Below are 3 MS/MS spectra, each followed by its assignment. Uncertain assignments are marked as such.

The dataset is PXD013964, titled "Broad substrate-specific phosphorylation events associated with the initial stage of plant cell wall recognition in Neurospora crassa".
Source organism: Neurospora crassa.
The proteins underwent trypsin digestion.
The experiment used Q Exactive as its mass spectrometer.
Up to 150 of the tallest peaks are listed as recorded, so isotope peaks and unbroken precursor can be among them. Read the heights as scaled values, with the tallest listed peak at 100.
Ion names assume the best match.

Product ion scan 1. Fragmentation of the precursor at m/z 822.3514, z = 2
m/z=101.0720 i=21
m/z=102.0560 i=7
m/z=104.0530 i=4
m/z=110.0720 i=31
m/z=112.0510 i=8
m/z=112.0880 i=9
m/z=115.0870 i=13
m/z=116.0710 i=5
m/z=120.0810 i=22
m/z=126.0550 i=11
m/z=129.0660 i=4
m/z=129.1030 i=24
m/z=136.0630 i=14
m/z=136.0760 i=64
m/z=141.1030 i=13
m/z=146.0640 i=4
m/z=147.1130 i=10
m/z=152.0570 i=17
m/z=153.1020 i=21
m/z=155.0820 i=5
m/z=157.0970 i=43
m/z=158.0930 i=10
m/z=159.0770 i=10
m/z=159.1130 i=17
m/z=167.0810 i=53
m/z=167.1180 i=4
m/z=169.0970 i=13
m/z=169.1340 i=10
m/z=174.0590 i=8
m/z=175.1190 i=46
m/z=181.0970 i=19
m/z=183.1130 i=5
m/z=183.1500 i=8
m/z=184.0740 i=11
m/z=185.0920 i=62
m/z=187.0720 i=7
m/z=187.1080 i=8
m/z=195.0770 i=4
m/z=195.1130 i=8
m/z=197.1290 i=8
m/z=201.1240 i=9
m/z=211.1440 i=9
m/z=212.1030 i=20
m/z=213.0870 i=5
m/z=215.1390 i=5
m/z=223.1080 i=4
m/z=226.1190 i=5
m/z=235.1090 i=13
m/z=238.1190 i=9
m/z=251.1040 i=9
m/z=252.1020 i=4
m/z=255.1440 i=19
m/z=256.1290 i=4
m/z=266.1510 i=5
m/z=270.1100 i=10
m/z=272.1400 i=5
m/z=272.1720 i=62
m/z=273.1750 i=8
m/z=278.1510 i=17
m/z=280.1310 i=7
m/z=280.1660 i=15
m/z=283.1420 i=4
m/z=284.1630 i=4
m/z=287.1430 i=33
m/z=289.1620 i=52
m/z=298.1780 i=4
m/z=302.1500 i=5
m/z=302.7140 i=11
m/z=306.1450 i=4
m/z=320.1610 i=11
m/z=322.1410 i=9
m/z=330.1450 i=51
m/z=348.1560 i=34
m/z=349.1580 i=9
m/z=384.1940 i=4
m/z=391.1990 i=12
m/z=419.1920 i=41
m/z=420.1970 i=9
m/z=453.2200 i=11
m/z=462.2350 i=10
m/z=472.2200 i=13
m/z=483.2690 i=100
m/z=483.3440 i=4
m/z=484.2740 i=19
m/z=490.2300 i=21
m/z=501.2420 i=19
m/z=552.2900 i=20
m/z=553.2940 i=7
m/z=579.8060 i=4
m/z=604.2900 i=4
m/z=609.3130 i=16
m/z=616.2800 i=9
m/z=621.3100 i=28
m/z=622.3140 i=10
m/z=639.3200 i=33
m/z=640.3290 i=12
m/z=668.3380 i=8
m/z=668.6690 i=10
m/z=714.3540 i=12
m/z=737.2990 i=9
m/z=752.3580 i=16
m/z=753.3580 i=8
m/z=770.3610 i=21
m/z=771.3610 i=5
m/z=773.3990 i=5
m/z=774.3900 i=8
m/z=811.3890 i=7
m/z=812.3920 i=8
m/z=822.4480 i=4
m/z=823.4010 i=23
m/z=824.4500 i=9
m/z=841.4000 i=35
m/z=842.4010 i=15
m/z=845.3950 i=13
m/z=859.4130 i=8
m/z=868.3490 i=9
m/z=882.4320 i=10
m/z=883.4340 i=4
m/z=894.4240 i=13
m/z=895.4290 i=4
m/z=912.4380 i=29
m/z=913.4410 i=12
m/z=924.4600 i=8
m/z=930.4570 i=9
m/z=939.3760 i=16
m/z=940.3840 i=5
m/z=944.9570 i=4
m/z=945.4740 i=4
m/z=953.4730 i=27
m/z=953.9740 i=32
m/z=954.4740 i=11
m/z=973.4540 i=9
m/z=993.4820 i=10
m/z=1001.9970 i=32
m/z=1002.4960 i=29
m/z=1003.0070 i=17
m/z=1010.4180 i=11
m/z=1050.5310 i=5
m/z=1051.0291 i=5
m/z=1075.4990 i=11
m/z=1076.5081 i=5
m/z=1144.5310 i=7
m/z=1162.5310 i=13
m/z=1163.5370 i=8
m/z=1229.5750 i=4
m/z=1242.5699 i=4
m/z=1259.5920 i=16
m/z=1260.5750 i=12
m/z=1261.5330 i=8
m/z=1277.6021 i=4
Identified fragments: 483.27 -> y4, 136.08 -> immonium Y, 272.17 -> y2, 330.15 -> int PSY-H2O, 175.12 -> y1, 419.19 -> int PSYA, 841.40 -> y8-H3PO4, 348.16 -> int PSY, 287.14 -> b2, 639.32 -> y6-H3PO4, 912.44 -> y9-H3PO4, 770.36 -> y7-H3PO4, 490.23 -> int PSYAA, 552.29 -> y5-H3PO4, 255.14 -> y2-NH3, 484.27 -> y4 iso1, 939.38 -> y8, 1259.59 -> y12-H3PO4, 280.17 -> int LPS-H2O, 842.40 -> y8-H3PO4 iso1, 1162.53 -> y11-H3PO4, 913.44 -> y9-H3PO4 iso1, 640.33 -> y6-H3PO4 iso1, 453.22 -> b4-H2O, 1075.50 -> y10-H3PO4, 1010.42 -> y9, 158.09 -> y1-NH3, 349.16 -> int PSY iso1, 616.28 -> b5-H2O, 420.20 -> int PSYA iso1, 737.30 -> y6, 322.14 -> int SYA, 112.09 -> immonium R-NH3, 868.35 -> y7, 174.06 -> b1, 273.18 -> y2 iso1, 1163.54 -> y11-H3PO4 iso1, 553.29 -> y5-H3PO4 iso1, 940.38 -> y8 iso1, 771.36 -> y7-H3PO4 iso1, 1076.51 -> y10-H3PO4 iso1, 306.15 -> int YAA, 146.06 -> a1, 384.19 -> b3, 298.18 -> int LPS, 104.05 -> immonium M
Best candidate: (ac)-MLPSYAAMSS(ph)PNPR, probability 0.95
Theoretical neutral mass: 1642.6885 Da; Explained intensity: 41%; Bonds covered: 10 of 13; Precursor neutral mass: 1642.688 Da

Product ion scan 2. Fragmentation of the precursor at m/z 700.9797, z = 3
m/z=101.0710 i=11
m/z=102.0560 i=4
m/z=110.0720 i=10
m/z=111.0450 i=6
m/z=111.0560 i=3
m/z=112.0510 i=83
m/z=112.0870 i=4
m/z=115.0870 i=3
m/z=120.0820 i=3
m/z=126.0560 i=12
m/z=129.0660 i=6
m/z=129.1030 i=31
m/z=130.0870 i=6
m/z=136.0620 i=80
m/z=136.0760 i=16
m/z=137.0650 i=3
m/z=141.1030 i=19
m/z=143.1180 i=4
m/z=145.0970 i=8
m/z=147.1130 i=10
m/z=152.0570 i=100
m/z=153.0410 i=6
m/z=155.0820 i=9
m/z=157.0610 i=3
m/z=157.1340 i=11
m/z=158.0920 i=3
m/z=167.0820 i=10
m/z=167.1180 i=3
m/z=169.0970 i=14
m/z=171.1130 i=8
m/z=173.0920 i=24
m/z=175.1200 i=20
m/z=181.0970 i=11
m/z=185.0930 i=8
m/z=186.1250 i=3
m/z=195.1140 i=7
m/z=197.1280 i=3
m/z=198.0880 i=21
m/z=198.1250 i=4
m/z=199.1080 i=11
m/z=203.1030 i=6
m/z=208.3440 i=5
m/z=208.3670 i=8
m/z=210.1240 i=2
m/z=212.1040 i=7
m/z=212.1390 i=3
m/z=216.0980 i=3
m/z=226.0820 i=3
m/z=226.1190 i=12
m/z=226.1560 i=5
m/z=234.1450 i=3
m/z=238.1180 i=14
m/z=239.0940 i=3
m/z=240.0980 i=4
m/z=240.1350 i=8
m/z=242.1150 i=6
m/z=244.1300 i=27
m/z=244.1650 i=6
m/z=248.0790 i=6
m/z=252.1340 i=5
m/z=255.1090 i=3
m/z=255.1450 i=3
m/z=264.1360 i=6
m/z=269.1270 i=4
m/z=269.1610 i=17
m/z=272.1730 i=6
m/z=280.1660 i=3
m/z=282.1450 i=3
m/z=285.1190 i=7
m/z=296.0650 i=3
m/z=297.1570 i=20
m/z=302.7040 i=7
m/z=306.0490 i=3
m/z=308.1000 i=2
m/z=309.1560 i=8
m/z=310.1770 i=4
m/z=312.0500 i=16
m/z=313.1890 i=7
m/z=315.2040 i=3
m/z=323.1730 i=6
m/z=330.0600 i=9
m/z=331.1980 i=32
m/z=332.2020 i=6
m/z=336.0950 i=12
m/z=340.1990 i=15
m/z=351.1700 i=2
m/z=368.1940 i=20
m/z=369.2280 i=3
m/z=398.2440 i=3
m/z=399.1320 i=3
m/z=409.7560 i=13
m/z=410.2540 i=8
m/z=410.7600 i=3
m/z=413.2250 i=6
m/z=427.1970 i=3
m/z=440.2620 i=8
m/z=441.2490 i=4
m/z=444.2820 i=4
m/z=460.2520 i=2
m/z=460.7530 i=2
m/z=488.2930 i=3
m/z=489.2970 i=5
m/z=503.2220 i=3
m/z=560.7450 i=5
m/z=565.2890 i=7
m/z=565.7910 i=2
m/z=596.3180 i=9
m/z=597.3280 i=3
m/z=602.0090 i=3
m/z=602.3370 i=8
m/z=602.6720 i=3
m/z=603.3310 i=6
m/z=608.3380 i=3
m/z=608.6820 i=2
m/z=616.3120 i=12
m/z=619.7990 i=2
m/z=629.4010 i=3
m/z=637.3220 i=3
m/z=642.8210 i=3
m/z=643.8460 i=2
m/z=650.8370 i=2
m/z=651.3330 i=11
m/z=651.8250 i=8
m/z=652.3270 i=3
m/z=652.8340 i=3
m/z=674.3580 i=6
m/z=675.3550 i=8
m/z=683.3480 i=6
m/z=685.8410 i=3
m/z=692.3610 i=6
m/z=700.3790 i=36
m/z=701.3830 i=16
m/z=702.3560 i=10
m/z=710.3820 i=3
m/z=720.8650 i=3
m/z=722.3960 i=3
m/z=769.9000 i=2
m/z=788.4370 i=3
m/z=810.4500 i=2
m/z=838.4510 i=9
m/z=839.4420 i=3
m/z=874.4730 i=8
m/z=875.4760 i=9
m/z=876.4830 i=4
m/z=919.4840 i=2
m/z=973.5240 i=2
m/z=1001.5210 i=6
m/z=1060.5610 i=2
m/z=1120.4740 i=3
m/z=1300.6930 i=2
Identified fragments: 331.20 -> y3, 129.10 -> y1-H2O, 198.09 -> b3-H3PO4, 297.16 -> b4-H3PO4, 368.19 -> b5-H3PO4, 101.07 -> a2, 147.11 -> y1, 313.19 -> y3-H2O, 332.20 -> y3 iso1, 129.07 -> b2, 130.09 -> y1-NH3, 1001.52 -> y10, 692.36 -> y14-H3PO4(2+), 444.28 -> y4, 720.87 -> y15-H3PO4(2+), 629.40 -> y6, 234.15 -> y2, 315.20 -> y6(2+), 111.06 -> b2-H2O, 296.07 -> b3, 650.84 -> y13(2+)
Best candidate: AGS(ph)VAPGT(ph)PTTADADGKLPSK, probability 0.75; alternatively AGS(ph)VAPGTPT(ph)TADADGKLPSK, probability 0.05
These differ only in where the modification sits.
Precursor neutral mass: 2099.917 Da

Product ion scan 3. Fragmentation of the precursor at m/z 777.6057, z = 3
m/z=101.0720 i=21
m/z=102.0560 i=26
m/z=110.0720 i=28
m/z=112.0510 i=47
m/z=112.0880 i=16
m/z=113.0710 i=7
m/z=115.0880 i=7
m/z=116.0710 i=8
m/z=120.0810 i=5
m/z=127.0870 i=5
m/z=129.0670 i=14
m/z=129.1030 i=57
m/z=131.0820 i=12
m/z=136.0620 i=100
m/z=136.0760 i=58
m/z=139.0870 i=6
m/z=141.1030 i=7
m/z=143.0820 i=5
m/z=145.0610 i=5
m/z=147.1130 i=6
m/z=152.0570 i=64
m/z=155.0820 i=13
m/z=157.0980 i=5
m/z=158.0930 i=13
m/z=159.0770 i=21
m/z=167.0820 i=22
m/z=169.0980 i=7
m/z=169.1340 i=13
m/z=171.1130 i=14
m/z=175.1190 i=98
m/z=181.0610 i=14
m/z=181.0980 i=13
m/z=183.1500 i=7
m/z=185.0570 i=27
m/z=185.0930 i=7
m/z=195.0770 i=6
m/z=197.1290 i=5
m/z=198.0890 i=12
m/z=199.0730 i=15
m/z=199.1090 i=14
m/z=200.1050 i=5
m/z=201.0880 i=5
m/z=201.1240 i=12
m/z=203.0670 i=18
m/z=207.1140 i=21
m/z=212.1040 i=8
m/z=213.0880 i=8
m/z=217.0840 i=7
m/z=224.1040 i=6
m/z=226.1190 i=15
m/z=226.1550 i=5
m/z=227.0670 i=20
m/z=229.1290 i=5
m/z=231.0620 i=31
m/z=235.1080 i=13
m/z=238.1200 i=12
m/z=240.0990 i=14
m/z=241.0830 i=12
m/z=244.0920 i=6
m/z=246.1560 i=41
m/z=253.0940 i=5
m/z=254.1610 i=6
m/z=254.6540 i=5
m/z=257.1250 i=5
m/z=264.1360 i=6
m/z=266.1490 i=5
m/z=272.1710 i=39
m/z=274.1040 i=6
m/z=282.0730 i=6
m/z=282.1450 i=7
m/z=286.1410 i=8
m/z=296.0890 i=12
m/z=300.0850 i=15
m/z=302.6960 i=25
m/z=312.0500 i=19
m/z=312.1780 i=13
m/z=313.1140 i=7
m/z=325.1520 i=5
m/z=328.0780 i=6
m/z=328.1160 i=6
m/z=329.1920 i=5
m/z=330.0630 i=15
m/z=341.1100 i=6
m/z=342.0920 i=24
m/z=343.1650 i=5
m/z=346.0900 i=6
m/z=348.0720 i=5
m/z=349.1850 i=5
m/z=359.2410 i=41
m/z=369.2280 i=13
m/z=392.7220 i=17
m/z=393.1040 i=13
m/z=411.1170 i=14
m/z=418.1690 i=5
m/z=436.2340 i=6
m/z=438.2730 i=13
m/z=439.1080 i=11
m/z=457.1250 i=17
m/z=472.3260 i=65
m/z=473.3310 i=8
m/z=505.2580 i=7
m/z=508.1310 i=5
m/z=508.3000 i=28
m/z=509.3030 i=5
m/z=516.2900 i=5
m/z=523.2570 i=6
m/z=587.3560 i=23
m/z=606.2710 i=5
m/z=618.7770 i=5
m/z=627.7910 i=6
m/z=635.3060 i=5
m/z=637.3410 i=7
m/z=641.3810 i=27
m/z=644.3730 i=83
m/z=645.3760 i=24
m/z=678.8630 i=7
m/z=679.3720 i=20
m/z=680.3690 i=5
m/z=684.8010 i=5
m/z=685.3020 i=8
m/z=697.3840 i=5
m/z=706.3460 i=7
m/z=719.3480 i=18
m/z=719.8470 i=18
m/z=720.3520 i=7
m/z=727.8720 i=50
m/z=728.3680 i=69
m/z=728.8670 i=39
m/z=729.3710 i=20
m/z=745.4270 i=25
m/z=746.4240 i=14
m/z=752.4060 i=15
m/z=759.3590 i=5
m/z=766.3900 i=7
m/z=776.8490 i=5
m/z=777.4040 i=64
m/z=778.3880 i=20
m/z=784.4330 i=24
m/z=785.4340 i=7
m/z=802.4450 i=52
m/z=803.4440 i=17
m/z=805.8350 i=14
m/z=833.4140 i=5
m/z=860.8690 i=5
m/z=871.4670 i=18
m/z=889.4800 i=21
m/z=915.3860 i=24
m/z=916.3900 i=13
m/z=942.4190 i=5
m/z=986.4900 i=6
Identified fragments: 175.12 -> y1, 644.37 -> y6, 472.33 -> y4, 802.45 -> y8, 246.16 -> y2, 359.24 -> y3, 745.43 -> y7, 645.38 -> y6 iso1, 784.43 -> y8-H2O, 342.09 -> b3, 587.36 -> y5, 101.07 -> immonium Q, 227.07 -> b2, 871.47 -> y9-H3PO4, 392.72 -> y8-H2O(2+), 803.44 -> y8 iso1, 457.13 -> b4, 112.09 -> immonium R-NH3, 199.07 -> a2, 746.42 -> y7 iso1, 158.09 -> y1-NH3, 439.11 -> b4-H2O, 473.33 -> y4 iso1, 286.14 -> int GDI, 785.43 -> y8-H2O iso1, 986.49 -> y10-H3PO4, 274.10 -> int TGD, 436.23 -> y9-H3PO4(2+), 346.09 -> int DDD, 229.13 -> y2-NH3
Best candidate: (pyro)-QDDDQSDDDDDDS(ph)GTGDIIAR, probability 0.65; alternatively (pyro)-QDDDQS(ph)DDDDDDSGTGDIIAR, probability 0.35
These differ only in where the modification sits.
Precursor neutral mass: 2329.795 Da